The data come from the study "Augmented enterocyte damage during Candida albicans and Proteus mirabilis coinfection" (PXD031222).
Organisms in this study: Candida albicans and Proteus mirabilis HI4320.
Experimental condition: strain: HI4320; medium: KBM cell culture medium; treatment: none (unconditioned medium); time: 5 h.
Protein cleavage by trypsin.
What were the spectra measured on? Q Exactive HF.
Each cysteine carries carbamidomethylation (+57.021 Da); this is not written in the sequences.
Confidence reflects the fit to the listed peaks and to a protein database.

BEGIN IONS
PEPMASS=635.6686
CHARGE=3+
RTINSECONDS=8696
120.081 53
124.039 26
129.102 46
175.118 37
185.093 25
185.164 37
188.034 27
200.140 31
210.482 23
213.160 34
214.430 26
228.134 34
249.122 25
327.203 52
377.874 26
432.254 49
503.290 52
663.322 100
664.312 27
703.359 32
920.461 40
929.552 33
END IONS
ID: VLNIFPSVDTGVCAASVR
Estimated probability: 90%
Alternative assignments: n/a
Modified residues: only the fixed ones | Molecular formula: C83H137N23O26S | Theoretical neutral mass: 1903.9826 Da | Mass error: +0.7 ppm | Intensity explained: 65% | Backbone bonds with an ion: 7 of 17 | Protein: Thiol peroxidase (tpx, B4EWJ8) | Protein positions: 49-66 | Order not shown by the fragments: V1-L2, I4-D9, T10-V12, A15-V17
Peak identities:
y6+ 663.322
immonium F 120.081
b3+ 327.203
y5+ 503.290
y4+ 432.254
y9+ 920.461
a2+ 185.164
y1+ 175.118
b2+ 213.160
internal LN 228.134
internal LN-CO 200.140
internal PS 185.093